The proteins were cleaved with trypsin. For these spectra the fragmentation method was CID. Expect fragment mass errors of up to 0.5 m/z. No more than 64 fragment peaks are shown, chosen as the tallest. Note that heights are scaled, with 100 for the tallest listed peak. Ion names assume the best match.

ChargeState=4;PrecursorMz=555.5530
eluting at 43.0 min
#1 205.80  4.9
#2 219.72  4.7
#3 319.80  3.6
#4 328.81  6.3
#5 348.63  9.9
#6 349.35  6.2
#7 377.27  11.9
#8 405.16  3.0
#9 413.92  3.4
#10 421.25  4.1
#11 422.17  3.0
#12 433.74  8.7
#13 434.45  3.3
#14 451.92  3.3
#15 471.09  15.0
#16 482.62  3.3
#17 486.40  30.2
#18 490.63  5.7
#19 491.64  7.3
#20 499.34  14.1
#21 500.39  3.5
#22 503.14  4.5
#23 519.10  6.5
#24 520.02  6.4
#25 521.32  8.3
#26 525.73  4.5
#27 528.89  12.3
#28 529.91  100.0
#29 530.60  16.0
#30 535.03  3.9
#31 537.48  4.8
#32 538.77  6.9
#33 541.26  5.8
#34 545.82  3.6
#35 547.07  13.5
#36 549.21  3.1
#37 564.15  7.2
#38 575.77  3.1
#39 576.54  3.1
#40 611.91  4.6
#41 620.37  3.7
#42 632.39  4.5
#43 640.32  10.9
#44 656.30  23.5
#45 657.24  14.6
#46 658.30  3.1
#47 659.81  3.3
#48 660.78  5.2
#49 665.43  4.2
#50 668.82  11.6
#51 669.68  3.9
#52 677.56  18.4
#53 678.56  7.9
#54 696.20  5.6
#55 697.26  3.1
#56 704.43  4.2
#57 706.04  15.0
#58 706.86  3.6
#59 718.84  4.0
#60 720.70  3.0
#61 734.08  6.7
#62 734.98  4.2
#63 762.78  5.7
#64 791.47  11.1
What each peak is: 656.30 y6; 499.34 y9 2+ +GVK(cam); 677.56 y12 2+ +NLE; 706.04 y13 2+ +G; 696.20 b6; 348.63 b6 2+; 433.74 b8 2+ +LG; 640.32 b12 2+; 791.47 b7-H2O; 471.09 y8 2+ or y13 3+; 547.07 y15 3+ or b10 2+; 697.26 b6 M+1
Sequence: RSHAEDLGNLEGVK(cam)PAVLTR (0.50) / RSHAEDLGNLE(cam)GVKPAVLTR (0.10) / (cam)-RSHAEDLGNLEGVKPAVLTR (0.05)